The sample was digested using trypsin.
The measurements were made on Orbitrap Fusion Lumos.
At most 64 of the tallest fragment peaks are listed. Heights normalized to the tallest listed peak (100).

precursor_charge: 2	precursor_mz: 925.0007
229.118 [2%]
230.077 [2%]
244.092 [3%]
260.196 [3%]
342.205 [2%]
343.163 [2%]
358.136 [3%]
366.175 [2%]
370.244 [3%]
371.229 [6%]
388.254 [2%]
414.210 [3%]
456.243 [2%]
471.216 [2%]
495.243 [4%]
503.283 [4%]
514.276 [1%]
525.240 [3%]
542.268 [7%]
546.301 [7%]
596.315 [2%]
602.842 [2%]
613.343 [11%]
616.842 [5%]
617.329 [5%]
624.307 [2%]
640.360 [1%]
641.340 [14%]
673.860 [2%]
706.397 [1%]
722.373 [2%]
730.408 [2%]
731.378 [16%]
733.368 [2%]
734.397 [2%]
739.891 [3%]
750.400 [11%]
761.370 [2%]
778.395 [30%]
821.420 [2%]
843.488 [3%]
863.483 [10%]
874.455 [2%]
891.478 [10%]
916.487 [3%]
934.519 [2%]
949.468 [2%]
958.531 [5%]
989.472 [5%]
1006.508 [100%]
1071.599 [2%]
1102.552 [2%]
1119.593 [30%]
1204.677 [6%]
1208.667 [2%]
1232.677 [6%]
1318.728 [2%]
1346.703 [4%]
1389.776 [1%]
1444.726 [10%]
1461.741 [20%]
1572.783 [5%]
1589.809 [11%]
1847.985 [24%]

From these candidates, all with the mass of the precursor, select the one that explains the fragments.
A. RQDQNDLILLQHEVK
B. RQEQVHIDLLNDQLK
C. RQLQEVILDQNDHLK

B fits best. Matched ions (b and y): 0 for A, 23 for B and 2 for C.

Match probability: 0.99
Identified fragments:
  229.118 int(ID)
  230.077 int(ND)
  244.092 int(DQ)
  260.196 y2
  342.205 int(IDL)
  343.163 int(LND)
  358.136 int(NDQ)
  366.175 int(HID)
  370.244 y3-H2O
  371.229 y3-NH3
  388.254 y3
  414.210 b3
  456.243 int(DLLN)
  471.216 int(LNDQ)
  495.243 b8-NH3++
  503.283 y4
  514.276 a4
  525.240 b4-NH3
  542.268 b4
  596.315 y10-NH3++
  613.343 a5
  616.842 b10++
  617.329 y5
  624.307 b5-NH3
  641.340 b5
  673.860 b11++
  722.373 b12-H2O++
  730.408 y6
  731.378 b12++
  750.400 a6
  761.370 b6-NH3
  778.395 b6
  843.488 y7
  863.483 a7
  874.455 b7-NH3
  891.478 b7
  916.487 prec-NH3++
  958.531 y8
  989.472 b8-NH3
  1006.508 b8
  1071.599 y9
  1102.552 b9-NH3
  1119.593 b9
  1204.677 a10
  1208.667 y10
  1232.677 b10
  1318.728 a11
  1346.703 b11
  1444.726 b12-NH3
  1461.741 b12
  1572.783 b13-NH3
  1589.809 b13